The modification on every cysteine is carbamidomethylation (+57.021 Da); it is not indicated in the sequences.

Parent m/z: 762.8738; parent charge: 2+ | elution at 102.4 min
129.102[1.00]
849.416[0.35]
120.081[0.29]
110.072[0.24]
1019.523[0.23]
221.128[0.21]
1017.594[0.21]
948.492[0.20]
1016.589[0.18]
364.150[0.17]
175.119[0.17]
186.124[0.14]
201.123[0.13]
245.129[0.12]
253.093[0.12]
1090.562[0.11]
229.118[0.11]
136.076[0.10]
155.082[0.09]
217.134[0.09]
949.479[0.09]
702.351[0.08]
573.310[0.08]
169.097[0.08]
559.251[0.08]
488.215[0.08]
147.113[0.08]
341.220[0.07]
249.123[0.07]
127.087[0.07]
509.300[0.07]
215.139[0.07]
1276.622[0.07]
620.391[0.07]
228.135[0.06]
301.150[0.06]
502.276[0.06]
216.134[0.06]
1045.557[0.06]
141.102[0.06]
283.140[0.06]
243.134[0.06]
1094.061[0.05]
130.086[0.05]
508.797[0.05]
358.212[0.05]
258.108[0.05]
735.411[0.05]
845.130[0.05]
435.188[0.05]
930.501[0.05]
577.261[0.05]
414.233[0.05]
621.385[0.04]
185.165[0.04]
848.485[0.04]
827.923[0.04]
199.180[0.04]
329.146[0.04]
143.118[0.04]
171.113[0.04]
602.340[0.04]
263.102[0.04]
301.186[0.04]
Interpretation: TFDAAAVFEAAQQR
Posterior probability: 0.99
Competing matches: none in contention
Modified residues: none; Formula: C67H101N19O22; Theoretical neutral mass: 1523.7369 Da; Precursor error: -2.5 ppm; Matched intensity: 36%; From protein: Clu domain-containing protein (NEMVEDRAFT_v1g60050, A7RFD0); Residues the ladder does not order: T1-F2, A11-Q13
Fragment annotation: 175.119 -> y1; 502.276 -> y4; 573.310 -> y5; 702.351 -> y6; 849.416 -> y7; 948.492 -> y8; 1019.523 -> y9; 1090.562 -> y10; 1276.622 -> y12; 249.123 -> b2; 364.150 -> b3; 435.188 -> b4; 577.261 -> b6; 488.215 -> b5-H2O; 559.251 -> b6-H2O; 221.128 -> a2; 258.108 -> int. DAA; 329.146 -> int. DAAA; 120.081 -> F immonium

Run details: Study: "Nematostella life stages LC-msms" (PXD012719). The sample is from Nematostella vectensis. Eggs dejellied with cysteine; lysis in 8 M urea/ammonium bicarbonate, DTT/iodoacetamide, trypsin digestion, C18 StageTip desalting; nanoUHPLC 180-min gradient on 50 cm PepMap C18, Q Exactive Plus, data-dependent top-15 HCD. Digestion enzyme: trypsin. The technique used to fragment the peptides was HCD.